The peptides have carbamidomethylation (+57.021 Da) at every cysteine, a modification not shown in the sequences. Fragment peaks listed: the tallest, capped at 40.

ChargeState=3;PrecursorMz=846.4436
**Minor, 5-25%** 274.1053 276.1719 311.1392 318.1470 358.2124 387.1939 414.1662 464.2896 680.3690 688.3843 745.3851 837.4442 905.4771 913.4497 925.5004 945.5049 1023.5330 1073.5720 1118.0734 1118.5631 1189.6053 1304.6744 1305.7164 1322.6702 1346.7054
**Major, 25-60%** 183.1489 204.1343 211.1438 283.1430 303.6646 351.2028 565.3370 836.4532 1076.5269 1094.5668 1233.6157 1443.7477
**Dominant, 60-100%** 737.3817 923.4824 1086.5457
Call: FKQVNAYATAPLFYSVGDTLFGK [99%]
Formula: C121H177N27O33
Explained intensity: 75%
Bond coverage: 15 of 22
Protein match: Maltose/maltodextrin ABC transporter, sugar-binding protein MalX (malX, Q8DT28)
Stretches of unproven order: F1-K2, Q3-A6, Y7-T9, G22-K23
Fragment ions: 183.1489 is internal-PL-CO; 204.1343 is y2; 211.1438 is internal-PL; 274.1053 is internal-GDT; 276.1719 is b2; 283.1430 is internal-FY-CO; 311.1392 is internal-FY; 351.2028 is y3; 358.2124 is internal-PLF; 464.2896 is y4; 565.3370 is y5; 680.3690 is y6; 688.3843 is b6; 737.3817 is y7; 836.4532 is y8; 905.4771 is y9-H2O; 923.4824 is y9; 1023.5330 is b9; 1086.5457 is y10; 1094.5668 is b10; 1233.6157 is y11; 1346.7054 is y12; 1443.7477 is y13

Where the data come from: Sample: Streptococcus mutans serotype C. The sample: material: cytoplasmic membrane; medium: Terleckyj defined medium; genotype: wild type. Enzymatic digestion was performed using trypsin. MS/MS acquired on Q Exactive HF.